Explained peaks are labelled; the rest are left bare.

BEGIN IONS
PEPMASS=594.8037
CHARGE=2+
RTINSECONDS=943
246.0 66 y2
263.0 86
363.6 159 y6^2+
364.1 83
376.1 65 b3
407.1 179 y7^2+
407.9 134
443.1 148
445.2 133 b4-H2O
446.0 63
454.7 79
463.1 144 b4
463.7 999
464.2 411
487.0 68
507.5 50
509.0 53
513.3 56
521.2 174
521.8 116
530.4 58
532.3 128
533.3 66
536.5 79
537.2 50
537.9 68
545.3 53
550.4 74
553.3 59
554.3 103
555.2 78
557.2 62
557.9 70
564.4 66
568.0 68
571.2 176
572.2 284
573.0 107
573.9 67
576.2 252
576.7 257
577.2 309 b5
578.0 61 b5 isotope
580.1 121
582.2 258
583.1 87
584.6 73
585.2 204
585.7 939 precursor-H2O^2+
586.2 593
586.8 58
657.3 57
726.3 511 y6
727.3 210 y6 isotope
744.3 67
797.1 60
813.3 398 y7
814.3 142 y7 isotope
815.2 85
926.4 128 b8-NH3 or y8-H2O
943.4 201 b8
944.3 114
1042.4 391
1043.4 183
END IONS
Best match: MIMSNTHKAR
Match confidence: fairly high
Close rivals: MMISNTHKAR - very low
Modified residues: none; Molecular formula: C48H85N17O14S2; Monoisotopic mass: 1187.5903 Da; Precursor error: +2.1 ppm; Share of listed intensity explained: 34%; Protein: BTB/POZ domain-containing protein 16 (BTBD16, Q32M84); Taxon: Homo sapiens; Order not shown by the fragments: M1-M3, T6-K8, A9-R10

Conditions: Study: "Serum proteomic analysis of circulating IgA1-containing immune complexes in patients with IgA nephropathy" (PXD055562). The sample is from Homo sapiens. The study asks which serum proteins travel with IgA1 in circulating immune complexes in IgA nephropathy. Serum IgA1 from patients and healthy controls was purified and separated by size exclusion chromatography into three molecular forms: immune complexes, polymeric IgA1 and monomeric IgA1. Each form was proteolytically digested and its proteome profiled by LC-MS. Enzyme used for proteolysis: trypsin. Which instrument? LTQ Orbitrap Velos. Low-resolution MS/MS; allow 0.5 m/z on fragment masses.